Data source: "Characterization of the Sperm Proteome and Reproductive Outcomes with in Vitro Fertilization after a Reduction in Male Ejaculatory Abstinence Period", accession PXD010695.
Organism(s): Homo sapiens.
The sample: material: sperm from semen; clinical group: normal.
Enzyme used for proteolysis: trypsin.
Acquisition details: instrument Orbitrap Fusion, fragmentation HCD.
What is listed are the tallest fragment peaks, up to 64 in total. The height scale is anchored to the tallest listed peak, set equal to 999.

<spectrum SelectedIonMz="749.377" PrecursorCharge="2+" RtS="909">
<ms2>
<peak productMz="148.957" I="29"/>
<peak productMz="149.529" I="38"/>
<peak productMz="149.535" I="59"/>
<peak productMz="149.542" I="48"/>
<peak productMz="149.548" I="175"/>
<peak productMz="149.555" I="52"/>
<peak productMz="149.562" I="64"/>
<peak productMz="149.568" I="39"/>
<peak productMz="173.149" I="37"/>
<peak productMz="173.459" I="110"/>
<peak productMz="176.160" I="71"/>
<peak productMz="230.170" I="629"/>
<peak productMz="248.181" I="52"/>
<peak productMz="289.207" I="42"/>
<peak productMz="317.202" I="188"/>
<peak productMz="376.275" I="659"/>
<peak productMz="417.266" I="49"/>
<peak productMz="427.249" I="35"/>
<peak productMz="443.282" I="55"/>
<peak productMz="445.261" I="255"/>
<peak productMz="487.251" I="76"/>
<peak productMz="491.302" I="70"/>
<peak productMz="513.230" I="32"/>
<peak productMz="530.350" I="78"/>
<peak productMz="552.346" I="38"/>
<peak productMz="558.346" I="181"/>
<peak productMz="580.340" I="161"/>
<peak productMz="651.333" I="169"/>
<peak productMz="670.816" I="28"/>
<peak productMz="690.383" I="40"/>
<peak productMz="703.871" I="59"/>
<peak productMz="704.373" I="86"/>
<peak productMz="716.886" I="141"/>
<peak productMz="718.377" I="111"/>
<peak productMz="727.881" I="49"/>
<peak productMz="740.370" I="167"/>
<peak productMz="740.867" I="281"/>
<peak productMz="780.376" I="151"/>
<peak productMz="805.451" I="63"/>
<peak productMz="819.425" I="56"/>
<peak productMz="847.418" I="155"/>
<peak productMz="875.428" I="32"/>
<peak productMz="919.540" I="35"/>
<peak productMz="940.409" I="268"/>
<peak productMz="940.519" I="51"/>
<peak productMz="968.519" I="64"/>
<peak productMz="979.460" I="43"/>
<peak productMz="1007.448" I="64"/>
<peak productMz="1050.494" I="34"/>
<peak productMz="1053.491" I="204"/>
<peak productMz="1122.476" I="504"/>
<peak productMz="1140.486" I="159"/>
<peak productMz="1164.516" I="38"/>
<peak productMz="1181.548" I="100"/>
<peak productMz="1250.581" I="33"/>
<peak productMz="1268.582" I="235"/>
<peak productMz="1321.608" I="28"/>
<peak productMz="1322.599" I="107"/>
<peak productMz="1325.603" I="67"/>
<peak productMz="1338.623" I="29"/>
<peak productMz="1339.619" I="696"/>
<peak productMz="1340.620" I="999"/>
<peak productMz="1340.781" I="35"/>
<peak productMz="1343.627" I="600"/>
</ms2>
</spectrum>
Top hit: [TMT6plex]-SQLC[Carbamidomethyl]EC[Carbamidomethyl]DK[TMT6plex]
Confidence in the match: 0.99
PTMs: a TMT 6/10/11-plex tag on the N-terminus, carbamidomethylation on C4, carbamidomethylation on C6 and a TMT 6/10/11-plex tag on K8 | Elemental formula: C55[13C]8H106N14[15N]2O21S2 | Monoisotopic mass: 1496.7369 Da | Share of listed intensity explained: 49% | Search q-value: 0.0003 | Protein: Phospholipase A2, membrane associated (PLA2G2A, P14555) | Precursor neutral mass: 1496.739 Da | Residues the ladder does not order: none
Identified fragments: 230.170 is tag ion, 289.207 is a1, 317.202 is b1, 376.275 is y1, 417.266 is a2, 427.249 is b2-H2O, 445.261 is b2, 491.302 is y2, 530.350 is a3, 558.346 is b3, 651.333 is y3, 690.383 is a4, 718.377 is b4, 740.370 is precursor-H2O^2+, 740.867 is precursor-NH3^2+, 780.376 is y4, 819.425 is a5, 847.418 is b5, 940.409 is y5, 979.460 is a6, 1007.448 is b6, 1053.491 is y6, 1122.476 is b7, 1164.516 is y7-NH3, 1181.548 is y7